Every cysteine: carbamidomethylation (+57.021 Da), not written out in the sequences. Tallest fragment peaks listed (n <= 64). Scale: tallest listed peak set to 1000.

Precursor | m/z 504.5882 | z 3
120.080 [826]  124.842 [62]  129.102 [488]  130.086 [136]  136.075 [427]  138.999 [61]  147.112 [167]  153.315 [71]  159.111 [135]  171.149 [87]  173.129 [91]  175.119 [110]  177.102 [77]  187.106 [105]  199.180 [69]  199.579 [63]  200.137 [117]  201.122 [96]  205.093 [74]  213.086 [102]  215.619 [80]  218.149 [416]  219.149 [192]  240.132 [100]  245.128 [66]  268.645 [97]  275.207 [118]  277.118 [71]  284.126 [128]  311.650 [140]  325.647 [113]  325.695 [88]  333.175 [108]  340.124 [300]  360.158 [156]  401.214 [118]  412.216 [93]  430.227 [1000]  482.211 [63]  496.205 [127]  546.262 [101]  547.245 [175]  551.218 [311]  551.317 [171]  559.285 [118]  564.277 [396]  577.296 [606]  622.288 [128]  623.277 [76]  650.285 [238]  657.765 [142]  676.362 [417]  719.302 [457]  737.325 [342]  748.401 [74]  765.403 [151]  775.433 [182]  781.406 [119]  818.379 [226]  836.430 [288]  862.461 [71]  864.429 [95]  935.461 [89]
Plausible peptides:
1) DSHPNVSVVFPDAK: almost certain
Mods: none
Formula: C67H102N18O22
Error: +0.8 ppm
Bonds covered: 10 of 13
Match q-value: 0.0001
From protein: K Homology domain-containing protein (vgln-1, Q17832)
Organism: Caenorhabditis elegans
Observed mass: 1510.743 Da
Order taken from the database: D1-H3, P4-N5
Peak identities: 147.112: y1, 218.149: y2, 333.175: y3, 430.227: y4, 215.619: y4++, 577.296: y5, 676.362: y6, 775.433: y7, 862.461: y8, 340.124: b3, 551.218: b5, 650.285: b6, 325.647: b6++, 737.325: b7, 935.461: b9, 129.102: y1-H2O, 130.086: y1-NH3, 200.137: y2-H2O, 201.122: y2-NH3, 412.216: y4-H2O, 559.285: y5-H2O, 719.302: b7-H2O, 360.158: b7-H2O++, 818.379: b8-H2O, 622.288: a6, 159.111: internal VS-CO, 187.106: internal VS, 213.086: internal PD, 245.128: internal FP, 120.080: Imm-F

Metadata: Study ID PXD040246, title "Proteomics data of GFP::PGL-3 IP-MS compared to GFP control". The sample comes from Caenorhabditis elegans. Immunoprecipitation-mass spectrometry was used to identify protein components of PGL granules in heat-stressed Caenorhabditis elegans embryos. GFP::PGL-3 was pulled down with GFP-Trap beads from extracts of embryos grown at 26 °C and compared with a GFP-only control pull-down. The digest was prepared with trypsin. Run on Orbitrap Exploris 480, fragmented with HCD.